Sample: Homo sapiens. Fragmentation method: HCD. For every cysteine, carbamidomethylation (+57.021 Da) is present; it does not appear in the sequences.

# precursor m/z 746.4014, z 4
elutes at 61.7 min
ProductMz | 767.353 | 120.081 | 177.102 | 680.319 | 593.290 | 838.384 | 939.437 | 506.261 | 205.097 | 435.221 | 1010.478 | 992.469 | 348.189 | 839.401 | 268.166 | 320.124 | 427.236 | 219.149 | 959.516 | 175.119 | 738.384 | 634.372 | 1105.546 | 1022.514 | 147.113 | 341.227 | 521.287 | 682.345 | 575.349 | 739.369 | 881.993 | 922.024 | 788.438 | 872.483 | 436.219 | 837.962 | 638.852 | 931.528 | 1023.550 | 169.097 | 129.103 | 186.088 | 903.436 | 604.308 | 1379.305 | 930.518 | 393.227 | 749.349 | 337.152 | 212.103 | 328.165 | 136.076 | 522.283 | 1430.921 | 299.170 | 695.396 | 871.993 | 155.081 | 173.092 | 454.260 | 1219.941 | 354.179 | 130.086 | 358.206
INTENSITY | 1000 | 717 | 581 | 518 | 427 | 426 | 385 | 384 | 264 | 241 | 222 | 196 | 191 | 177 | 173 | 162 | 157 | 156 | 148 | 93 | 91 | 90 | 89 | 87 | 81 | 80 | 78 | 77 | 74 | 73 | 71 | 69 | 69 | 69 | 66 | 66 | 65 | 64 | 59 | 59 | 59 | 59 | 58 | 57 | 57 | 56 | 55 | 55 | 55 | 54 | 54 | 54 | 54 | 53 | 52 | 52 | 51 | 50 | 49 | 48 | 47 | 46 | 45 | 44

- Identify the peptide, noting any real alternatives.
  ALRPHFGPFPGVLGQVSVLATASSSASGGSK
P(correct): 99%

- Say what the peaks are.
  147.11: y1
348.19: y4
435.22: y5
506.26: y6
593.29: y7
680.32: y8
767.35: y9
838.38: y10
939.44: y11
1010.48: y12
341.23: b3
575.35: b5
1023.55: b9
638.85: b12++
695.40: b13++
930.52: b18++
129.10: y1-H2O
130.09: y1-NH3
749.35: y9-H2O
992.47: y12-H2O
1105.55: y13-H2O
871.99: b17-H2O++
872.48: b17-NH3++
155.08: internal-GP
173.09: internal-AT
177.10: internal-FG-CO
186.09: internal-GQ
205.10: internal-FG
299.17: internal-LGQ
120.08: immonium F

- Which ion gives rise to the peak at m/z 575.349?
  Identity of m/z 575.349: b5 - the first 5 residues (ALRPH), charge 1+.

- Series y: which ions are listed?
  y1, y4, y5, y6, y7, y8, y9, y10, y11 and y12.